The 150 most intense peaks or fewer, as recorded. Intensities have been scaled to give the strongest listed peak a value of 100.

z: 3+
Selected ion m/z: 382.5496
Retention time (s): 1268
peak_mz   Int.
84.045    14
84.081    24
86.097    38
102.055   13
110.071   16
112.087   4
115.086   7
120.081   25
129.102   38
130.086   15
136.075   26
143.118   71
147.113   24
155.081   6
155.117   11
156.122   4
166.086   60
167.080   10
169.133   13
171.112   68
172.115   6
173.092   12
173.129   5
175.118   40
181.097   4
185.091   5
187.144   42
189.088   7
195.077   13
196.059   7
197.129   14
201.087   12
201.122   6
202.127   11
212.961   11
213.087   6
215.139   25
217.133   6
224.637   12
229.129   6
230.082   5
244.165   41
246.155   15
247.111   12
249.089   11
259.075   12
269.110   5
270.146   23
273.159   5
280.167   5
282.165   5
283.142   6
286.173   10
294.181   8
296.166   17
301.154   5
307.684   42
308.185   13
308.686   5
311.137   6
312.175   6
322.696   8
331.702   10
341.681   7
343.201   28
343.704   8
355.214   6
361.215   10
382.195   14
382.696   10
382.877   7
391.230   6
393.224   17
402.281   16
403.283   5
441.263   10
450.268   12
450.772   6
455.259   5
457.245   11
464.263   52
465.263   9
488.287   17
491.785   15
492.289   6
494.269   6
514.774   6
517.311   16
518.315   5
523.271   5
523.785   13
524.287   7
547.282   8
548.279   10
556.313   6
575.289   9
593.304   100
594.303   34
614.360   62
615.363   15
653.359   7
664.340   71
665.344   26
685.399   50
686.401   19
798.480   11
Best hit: VM(+15.99)TIAPDKVR (0.99)
Molecular formula: C49H88N14O15S
Calculated mass: 1144.6274 Da
Share of listed intensity explained: 29%
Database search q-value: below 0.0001
Measured neutral mass: 1144.627 Da
Marked peaks: 175.118: y1, 402.281: y3, 517.311: y4, 614.360: y5, 307.684: y5++, 685.399: y6, 343.201: y6++, 798.480: y7, 450.268: y8++, 523.785: y9++, 247.111: b2, 391.230: y7-NH3++, 441.263: y8-H2O++, 491.785: y9-CH4SO++, 361.215: parent-CH4SO+++, 286.173: int. TIA, 84.081: K-NH3 immonium, 86.097: L/I immonium, 112.087: R-NH3 immonium, 308.185: y5++ iso1, 308.686: y5++ iso2, 343.704: y6++ iso1, 403.283: y3 iso1, 450.772: y8++ iso1, 492.289: y9-CH4SO++ iso1, 518.315: y4 iso1, 524.287: y9++ iso1, 615.363: y5 iso1, 686.401: y6 iso1
Probably co-isolated: VAEAFAR, charge 2, m/z 382.21; its peaks: 171.112: b2, 246.155: y2, 393.224: y3, 464.263: y4, 593.304: y5, 664.340: y6

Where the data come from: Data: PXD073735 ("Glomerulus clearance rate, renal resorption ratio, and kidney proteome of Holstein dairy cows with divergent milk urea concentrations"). The sample was prepared from Bos taurus. Sample details: strain: German Holstein; material: kidney cortex and medulla; medium: total mixed ration, 15% crude protein. Digestion was done with trypsin. Data acquired on Q Exactive HF.